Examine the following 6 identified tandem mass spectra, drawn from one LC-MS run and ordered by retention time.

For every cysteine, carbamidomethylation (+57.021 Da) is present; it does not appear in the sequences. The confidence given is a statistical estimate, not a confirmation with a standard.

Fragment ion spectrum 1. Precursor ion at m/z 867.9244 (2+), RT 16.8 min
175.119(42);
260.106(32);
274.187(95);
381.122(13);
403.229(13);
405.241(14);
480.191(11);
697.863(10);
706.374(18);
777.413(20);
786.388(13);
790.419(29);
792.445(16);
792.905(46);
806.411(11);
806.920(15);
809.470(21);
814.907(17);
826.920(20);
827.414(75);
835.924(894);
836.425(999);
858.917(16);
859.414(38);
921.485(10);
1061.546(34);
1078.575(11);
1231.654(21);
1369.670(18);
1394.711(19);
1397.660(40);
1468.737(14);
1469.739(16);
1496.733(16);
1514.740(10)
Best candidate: VCYGLGM[Oxidation]EHLREVR [0.90]
Precursor mass error: +0.1 ppm; Intensity explained: 84%; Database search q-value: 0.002
Ions assigned:
175.119(42) [y1];
260.106(32) [b2];
274.187(95) [y2];
381.122(13) [n/a];
403.229(13) [y3];
405.241(14) [n/a];
480.191(11) [b4];
697.863(10) [n/a];
706.374(18) [n/a];
777.413(20) [n/a];
786.388(13) [n/a];
790.419(29) [n/a];
792.445(16) [y6-17];
792.905(46) [n/a];
806.411(11) [n/a];
806.920(15) [n/a];
809.470(21) [y6];
814.907(17) [n/a];
826.920(20) [n/a];
827.414(75) [n/a];
835.924(894) [precursor-64^2];
836.425(999) [precursor-64^2 isotope];
858.917(16) [precursor-18^2];
859.414(38) [precursor-17^2];
921.485(10) [y7-17];
1061.546(34) [n/a];
1078.575(11) [y9-64];
1231.654(21) [n/a];
1369.670(18) [n/a];
1394.711(19) [n/a];
1397.660(40) [b12-64];
1468.737(14) [n/a];
1469.739(16) [n/a];
1496.733(16) [b13-64];
1514.740(10) [n/a]

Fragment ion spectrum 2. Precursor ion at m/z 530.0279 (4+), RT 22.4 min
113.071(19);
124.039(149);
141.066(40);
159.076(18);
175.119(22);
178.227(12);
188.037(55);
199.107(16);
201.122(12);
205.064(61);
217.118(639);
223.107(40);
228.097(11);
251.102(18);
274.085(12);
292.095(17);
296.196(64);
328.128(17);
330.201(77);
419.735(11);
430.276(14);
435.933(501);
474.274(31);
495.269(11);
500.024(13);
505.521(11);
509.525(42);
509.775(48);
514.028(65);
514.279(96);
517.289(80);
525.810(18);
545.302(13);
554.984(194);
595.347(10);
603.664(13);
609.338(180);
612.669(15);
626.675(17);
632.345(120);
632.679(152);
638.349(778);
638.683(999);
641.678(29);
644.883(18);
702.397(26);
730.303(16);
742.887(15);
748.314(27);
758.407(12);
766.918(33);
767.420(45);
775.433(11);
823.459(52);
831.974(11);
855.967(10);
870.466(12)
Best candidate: GM[Oxidation]SYLEDVRLVHRDLAAR [0.99]
Precursor mass error: -1.1 ppm; Intensity explained: 68%; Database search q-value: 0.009
Ions assigned:
113.071(19) [n/a];
124.039(149) [n/a];
141.066(40) [b2-64];
159.076(18) [n/a];
175.119(22) [y1];
178.227(12) [n/a];
188.037(55) [n/a];
199.107(16) [n/a];
201.122(12) [n/a];
205.064(61) [b2];
217.118(639) [n/a];
223.107(40) [SY-28 internal];
228.097(11) [b3-64];
251.102(18) [SY internal];
274.085(12) [b3-18];
292.095(17) [b3];
296.196(64) [n/a];
328.128(17) [n/a];
330.201(77) [n/a];
419.735(11) [y7^2];
430.276(14) [y4];
435.933(501) [y11^3];
474.274(31) [y12^3];
495.269(11) [n/a];
500.024(13) [n/a];
505.521(11) [n/a];
509.525(42) [n/a];
509.775(48) [n/a];
514.028(65) [precursor-64^4];
514.279(96) [precursor-64^4 isotope];
517.289(80) [y13^3];
525.810(18) [y9^2];
545.302(13) [y5];
554.984(194) [y14^3];
595.347(10) [y10-17^2];
603.664(13) [n/a];
609.338(180) [y15^3];
612.669(15) [n/a];
626.675(17) [n/a];
632.345(120) [n/a];
632.679(152) [n/a];
638.349(778) [y16^3];
638.683(999) [y16^3 isotope];
641.678(29) [n/a];
644.883(18) [y11-17^2];
702.397(26) [y12-17^2];
730.303(16) [n/a];
742.887(15) [n/a];
748.314(27) [b7-64];
758.407(12) [n/a];
766.918(33) [y13-17^2];
767.420(45) [y13-17^2 isotope];
775.433(11) [y13^2];
823.459(52) [y14-17^2];
831.974(11) [y14^2];
855.967(10) [n/a];
870.466(12) [n/a]

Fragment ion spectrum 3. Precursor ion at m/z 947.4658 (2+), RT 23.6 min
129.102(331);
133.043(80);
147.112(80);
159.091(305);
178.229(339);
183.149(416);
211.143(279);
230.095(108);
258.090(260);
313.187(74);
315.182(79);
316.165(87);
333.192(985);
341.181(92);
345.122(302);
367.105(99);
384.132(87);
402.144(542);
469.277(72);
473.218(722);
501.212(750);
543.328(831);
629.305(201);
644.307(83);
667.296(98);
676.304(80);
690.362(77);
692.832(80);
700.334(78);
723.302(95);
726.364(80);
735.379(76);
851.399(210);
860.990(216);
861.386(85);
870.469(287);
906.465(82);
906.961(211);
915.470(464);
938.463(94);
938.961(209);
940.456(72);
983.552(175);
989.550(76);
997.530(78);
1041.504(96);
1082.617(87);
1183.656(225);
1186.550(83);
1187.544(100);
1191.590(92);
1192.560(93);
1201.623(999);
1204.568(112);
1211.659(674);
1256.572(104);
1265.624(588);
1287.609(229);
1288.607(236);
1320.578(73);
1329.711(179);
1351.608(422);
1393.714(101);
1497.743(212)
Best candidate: CPSGVKPDLSYM[Oxidation]PIWK [0.99]
Precursor mass error: +0.3 ppm; Intensity explained: 76%; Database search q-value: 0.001
Ions assigned:
129.102(331) [y1-18];
133.043(80) [a1];
147.112(80) [y1];
159.091(305) [immonium W];
178.229(339) [n/a];
183.149(416) [PI-28 internal];
211.143(279) [PI internal];
230.095(108) [a2];
258.090(260) [b2];
313.187(74) [n/a];
315.182(79) [y2-18];
316.165(87) [y2-17];
333.192(985) [y2];
341.181(92) [KPD internal];
345.122(302) [b3];
367.105(99) [n/a];
384.132(87) [b4-18];
402.144(542) [b4];
469.277(72) [PSGVK internal];
473.218(722) [a5];
501.212(750) [b5];
543.328(831) [y4];
629.305(201) [b6];
644.307(83) [n/a];
667.296(98) [b12-18^2];
676.304(80) [b12^2];
690.362(77) [y5];
692.832(80) [n/a];
700.334(78) [n/a];
723.302(95) [PDLSYM[Oxidation] internal];
726.364(80) [b7];
735.379(76) [n/a];
851.399(210) [n/a];
860.990(216) [n/a];
861.386(85) [n/a];
870.469(287) [n/a];
906.465(82) [n/a];
906.961(211) [n/a];
915.470(464) [precursor-64^2];
938.463(94) [precursor-18^2];
938.961(209) [precursor-17^2];
940.456(72) [y7];
983.552(175) [n/a];
989.550(76) [y8-64];
997.530(78) [n/a];
1041.504(96) [b10];
1082.617(87) [n/a];
1183.656(225) [n/a];
1186.550(83) [b11-18];
1187.544(100) [b11-17];
1191.590(92) [n/a];
1192.560(93) [n/a];
1201.623(999) [y10-64];
1204.568(112) [b11];
1211.659(674) [n/a];
1256.572(104) [n/a];
1265.624(588) [y10];
1287.609(229) [b12-64];
1288.607(236) [b12-64 isotope];
1320.578(73) [n/a];
1329.711(179) [y11-64];
1351.608(422) [b12];
1393.714(101) [y11];
1497.743(212) [b14-64]

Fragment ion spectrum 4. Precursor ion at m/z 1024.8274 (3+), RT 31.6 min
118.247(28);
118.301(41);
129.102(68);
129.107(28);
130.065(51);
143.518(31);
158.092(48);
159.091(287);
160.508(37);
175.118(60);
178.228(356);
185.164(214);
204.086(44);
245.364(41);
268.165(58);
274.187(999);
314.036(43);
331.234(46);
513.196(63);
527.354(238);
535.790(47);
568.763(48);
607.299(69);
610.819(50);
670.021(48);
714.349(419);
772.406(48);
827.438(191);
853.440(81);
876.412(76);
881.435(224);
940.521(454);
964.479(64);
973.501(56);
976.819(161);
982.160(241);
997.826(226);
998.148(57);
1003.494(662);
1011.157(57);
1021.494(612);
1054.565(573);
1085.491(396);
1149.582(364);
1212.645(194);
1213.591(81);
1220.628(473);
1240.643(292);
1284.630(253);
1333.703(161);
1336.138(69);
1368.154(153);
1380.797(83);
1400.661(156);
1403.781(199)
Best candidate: GRLGSQDLLNWCM[Oxidation]QIAKGM[Oxidation]SYLEDVR [0.90]
Precursor mass error: -0.8 ppm; Intensity explained: 69%; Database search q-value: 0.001
Ions assigned:
118.247(28) [n/a];
118.301(41) [n/a];
129.102(68) [n/a];
129.107(28) [n/a];
130.065(51) [n/a];
143.518(31) [n/a];
158.092(48) [y1-17];
159.091(287) [immonium W];
160.508(37) [n/a];
175.118(60) [y1];
178.228(356) [n/a];
185.164(214) [n/a];
204.086(44) [n/a];
245.364(41) [n/a];
268.165(58) [n/a];
274.187(999) [y2];
314.036(43) [n/a];
331.234(46) [n/a];
513.196(63) [n/a];
527.354(238) [n/a];
535.790(47) [n/a];
568.763(48) [n/a];
607.299(69) [y10^2];
610.819(50) [n/a];
670.021(48) [n/a];
714.349(419) [b7];
772.406(48) [n/a];
827.438(191) [b8];
853.440(81) [n/a];
876.412(76) [n/a];
881.435(224) [y7];
940.521(454) [b9];
964.479(64) [y8-64];
973.501(56) [n/a];
976.819(161) [n/a];
982.160(241) [n/a];
997.826(226) [n/a];
998.148(57) [n/a];
1003.494(662) [precursor-64^3];
1011.157(57) [n/a];
1021.494(612) [y9-64];
1054.565(573) [b10];
1085.491(396) [y9];
1149.582(364) [y10-64];
1212.645(194) [a11];
1213.591(81) [y10];
1220.628(473) [y11-64];
1240.643(292) [b11];
1284.630(253) [y11];
1333.703(161) [y12-64];
1336.138(69) [n/a];
1368.154(153) [n/a];
1380.797(83) [n/a];
1400.661(156) [b12];
1403.781(199) [n/a]

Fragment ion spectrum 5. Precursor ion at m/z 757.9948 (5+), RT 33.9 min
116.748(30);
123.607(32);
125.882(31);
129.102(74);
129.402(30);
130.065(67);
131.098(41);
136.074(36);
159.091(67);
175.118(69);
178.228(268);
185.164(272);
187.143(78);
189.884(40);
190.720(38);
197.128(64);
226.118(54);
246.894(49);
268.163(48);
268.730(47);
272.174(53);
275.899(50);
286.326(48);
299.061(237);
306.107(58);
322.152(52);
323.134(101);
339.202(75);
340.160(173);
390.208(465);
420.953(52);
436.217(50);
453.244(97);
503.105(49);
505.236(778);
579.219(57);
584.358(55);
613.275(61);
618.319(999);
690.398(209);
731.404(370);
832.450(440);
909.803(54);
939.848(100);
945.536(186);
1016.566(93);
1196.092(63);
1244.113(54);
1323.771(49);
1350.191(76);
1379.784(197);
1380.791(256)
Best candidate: NPQLCYQDTILWKDIFHKNNQLALTLIDTNR [0.90]
Precursor mass error: +0.4 ppm; Intensity explained: 59%; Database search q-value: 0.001
Ions assigned:
116.748(30) [n/a];
123.607(32) [n/a];
125.882(31) [n/a];
129.102(74) [n/a];
129.402(30) [n/a];
130.065(67) [n/a];
131.098(41) [n/a];
136.074(36) [immonium Y];
159.091(67) [immonium W];
175.118(69) [y1];
178.228(268) [n/a];
185.164(272) [n/a];
187.143(78) [n/a];
189.884(40) [n/a];
190.720(38) [n/a];
197.128(64) [n/a];
226.118(54) [PQ internal];
246.894(49) [n/a];
268.163(48) [n/a];
268.730(47) [n/a];
272.174(53) [n/a];
275.899(50) [n/a];
286.326(48) [n/a];
299.061(237) [n/a];
306.107(58) [n/a];
322.152(52) [b3-18];
323.134(101) [b3-17];
339.202(75) [PQL internal];
340.160(173) [b3];
390.208(465) [y3];
420.953(52) [n/a];
436.217(50) [b4-17];
453.244(97) [b4];
503.105(49) [n/a];
505.236(778) [y4];
579.219(57) [n/a];
584.358(55) [n/a];
613.275(61) [b5];
618.319(999) [y5];
690.398(209) [n/a];
731.404(370) [y6];
832.450(440) [y7];
909.803(54) [n/a];
939.848(100) [n/a];
945.536(186) [y8];
1016.566(93) [y9];
1196.092(63) [n/a];
1244.113(54) [n/a];
1323.771(49) [n/a];
1350.191(76) [n/a];
1379.784(197) [n/a];
1380.791(256) [n/a]

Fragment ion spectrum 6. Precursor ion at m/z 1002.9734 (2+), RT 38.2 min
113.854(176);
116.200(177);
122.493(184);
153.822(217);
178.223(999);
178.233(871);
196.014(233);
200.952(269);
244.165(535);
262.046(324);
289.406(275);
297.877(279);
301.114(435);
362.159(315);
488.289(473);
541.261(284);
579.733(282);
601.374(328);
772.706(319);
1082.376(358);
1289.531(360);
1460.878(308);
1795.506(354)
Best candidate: GQDLM[Oxidation]GDVYFFDIPFPK [0.90]
Precursor mass error: -0.8 ppm; Intensity explained: 26%; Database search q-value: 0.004
Ions assigned:
113.854(176) [n/a];
116.200(177) [n/a];
122.493(184) [n/a];
153.822(217) [n/a];
178.223(999) [n/a];
178.233(871) [n/a];
196.014(233) [n/a];
200.952(269) [n/a];
244.165(535) [y2];
262.046(324) [n/a];
289.406(275) [n/a];
297.877(279) [n/a];
301.114(435) [b3];
362.159(315) [n/a];
488.289(473) [y4];
541.261(284) [n/a];
579.733(282) [n/a];
601.374(328) [y5];
772.706(319) [n/a];
1082.376(358) [n/a];
1289.531(360) [b11];
1460.878(308) [n/a];
1795.506(354) [n/a]

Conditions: Taxonomy: Homo sapiens. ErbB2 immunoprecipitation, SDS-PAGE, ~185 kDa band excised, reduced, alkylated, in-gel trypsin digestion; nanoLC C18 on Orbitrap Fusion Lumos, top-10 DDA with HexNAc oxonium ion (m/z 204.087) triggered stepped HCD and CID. Recorded for this sample: material: ErbB2 immunoprecipitate, gel band. Cleaved with trypsin. How were the ions fragmented? By HCD.